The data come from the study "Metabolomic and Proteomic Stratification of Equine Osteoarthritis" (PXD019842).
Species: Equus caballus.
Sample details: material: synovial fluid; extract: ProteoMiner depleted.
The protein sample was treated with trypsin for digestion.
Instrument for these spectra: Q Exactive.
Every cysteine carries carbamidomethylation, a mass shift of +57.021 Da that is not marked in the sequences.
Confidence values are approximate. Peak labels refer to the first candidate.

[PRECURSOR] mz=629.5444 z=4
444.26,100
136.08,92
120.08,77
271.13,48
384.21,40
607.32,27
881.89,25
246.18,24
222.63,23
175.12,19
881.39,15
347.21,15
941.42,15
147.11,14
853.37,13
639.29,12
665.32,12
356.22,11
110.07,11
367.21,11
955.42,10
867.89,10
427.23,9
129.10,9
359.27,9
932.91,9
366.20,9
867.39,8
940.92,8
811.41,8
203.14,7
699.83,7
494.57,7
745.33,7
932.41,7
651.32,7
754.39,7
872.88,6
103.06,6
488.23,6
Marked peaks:
| m/z | ion |
|---|---|
| 175.12 | y1 +R |
| 347.21 | y3 +AT |
| 444.26 | y4 +P |
| 222.63 | y4(2+) |
| 607.32 | y5 +Y |
| 754.39 | y6 +F |
| 811.41 | y7 +G |
| 639.29 | b5 |
| 665.32 | b10(2+) |
| 745.33 | b11(2+) +C |
| 881.39 | b14(2+) +TNG |
| 427.23 | y4-17 |
| 872.88 | b14-17(2+) |
| 110.07 | imm H |
| 120.08 | imm F |
| 136.08 | imm Y |
| 881.89 | b14(2+) iso1 |
Peptide call: HRTEDEIRYECTNGFYPATR
Certainty: 90%
Backbone bonds with an ion: 9 of 19
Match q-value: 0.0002
Protein: Complement factor H (CFH, F7E3H8)
Organism: Equus caballus
Order not shown by the fragments: H1-D5, E6-E10, T12-N13, A18-T19